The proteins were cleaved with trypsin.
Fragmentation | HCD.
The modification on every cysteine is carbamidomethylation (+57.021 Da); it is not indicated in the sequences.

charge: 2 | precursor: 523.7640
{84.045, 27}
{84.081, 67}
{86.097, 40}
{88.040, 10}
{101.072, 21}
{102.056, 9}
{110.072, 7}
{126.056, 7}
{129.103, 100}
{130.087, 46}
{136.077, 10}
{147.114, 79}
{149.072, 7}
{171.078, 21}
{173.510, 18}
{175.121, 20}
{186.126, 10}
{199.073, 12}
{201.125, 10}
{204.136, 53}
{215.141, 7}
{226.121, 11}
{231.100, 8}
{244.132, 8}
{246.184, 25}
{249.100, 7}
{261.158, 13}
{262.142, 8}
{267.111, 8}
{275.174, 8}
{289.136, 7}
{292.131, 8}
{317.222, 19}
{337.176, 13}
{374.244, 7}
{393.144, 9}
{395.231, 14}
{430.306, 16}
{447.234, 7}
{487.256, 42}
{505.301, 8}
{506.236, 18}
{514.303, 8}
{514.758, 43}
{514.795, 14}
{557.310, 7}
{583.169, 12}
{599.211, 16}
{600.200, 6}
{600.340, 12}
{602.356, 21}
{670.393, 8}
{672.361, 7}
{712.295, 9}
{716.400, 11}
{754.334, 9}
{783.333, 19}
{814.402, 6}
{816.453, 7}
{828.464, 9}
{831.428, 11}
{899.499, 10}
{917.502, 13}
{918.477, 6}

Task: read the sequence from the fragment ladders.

The precursor is at m/z 523.7640, its charge is 2+, and its neutral mass is 1045.513 Da.

Reading from the C-terminal end, the y series starts at water plus a proton (19.018):
y1 147.114: +128.096 = K
y2 246.184: +99.070 = V
y3 317.222: +71.038 = A
y4 430.306: +113.084 = L/I
y6 602.356: +172.050 = a gap, perhaps D + G
y7 716.400: +114.044 = N
y8 831.428: +115.028 = D
Gap between the last y ion and the whole peptide (MH+): 215.09 = a gap, perhaps N + T, or Q + S

These steps get as far as [215.09]DN[172.050]LAVK, leaving the gaps open. L = Leu or Ile.

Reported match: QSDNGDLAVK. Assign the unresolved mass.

- QS: calculated 215.091, observed 215.09
- GD: calculated 172.048, observed 172.050
Its calculated mass is 1045.504 Da, and the precursor gives 1045.513.

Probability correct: 99%
Fragment annotation: imm(Q-NH3) = 84.045, imm(K-NH3) = 84.081, imm(L/I) = 86.097, imm(D) = 88.040, a1 = 101.072, y1-H2O = 129.103, y1-NH3 = 130.087, y1 = 147.114, b2-NH3 = 199.073, y2 = 246.184, y3 = 317.222, y4 = 430.306, p-H2O^2+ = 514.758, b6-H2O = 599.211, b6-NH3 = 600.200, y6 = 602.356, b7-H2O = 712.295, y7 = 716.400, b8-H2O = 783.333, y8-NH3 = 814.402, y8 = 831.428